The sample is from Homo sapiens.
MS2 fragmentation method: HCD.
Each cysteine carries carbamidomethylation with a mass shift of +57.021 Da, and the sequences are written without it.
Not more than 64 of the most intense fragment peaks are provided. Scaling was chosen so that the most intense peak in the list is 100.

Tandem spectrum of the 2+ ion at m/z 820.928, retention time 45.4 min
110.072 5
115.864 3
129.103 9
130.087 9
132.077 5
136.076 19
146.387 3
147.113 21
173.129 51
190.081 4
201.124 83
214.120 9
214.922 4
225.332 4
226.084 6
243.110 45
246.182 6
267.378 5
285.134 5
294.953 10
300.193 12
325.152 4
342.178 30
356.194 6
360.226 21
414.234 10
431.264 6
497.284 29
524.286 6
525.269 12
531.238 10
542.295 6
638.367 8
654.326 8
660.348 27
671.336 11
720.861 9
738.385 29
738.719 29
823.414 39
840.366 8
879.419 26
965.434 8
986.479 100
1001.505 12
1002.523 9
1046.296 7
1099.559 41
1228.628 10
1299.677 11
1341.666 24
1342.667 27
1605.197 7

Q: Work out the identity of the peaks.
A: {"y1": 147.113, "y2": 246.182, "y3": 360.226, "y4": 497.284, "y5": 660.348, "y6": 823.414, "y7": 986.479, "y8": 1099.559, "y10": 1341.666, "y10^2": 671.336, "b2": 201.124, "b3": 300.193, "b4": 414.234, "b5": 542.295, "y1-H2O": 129.103, "y1-NH3": 130.087, "b5-H2O": 524.286, "b5-NH3": 525.269, "a2": 173.129, "int. VN": 214.120, "int. NQ": 243.110, "int. VNQ": 342.178, "int. NQI": 356.194, "imm. H": 110.072, "imm. Y": 136.076, "y10+i": 1342.667}

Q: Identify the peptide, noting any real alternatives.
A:
* SLVNQIYYYHNVK	0.99

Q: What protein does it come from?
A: E3 ubiquitin-protein ligase UBR2 (UBR2, Q8IWV8), residues 673 to 685.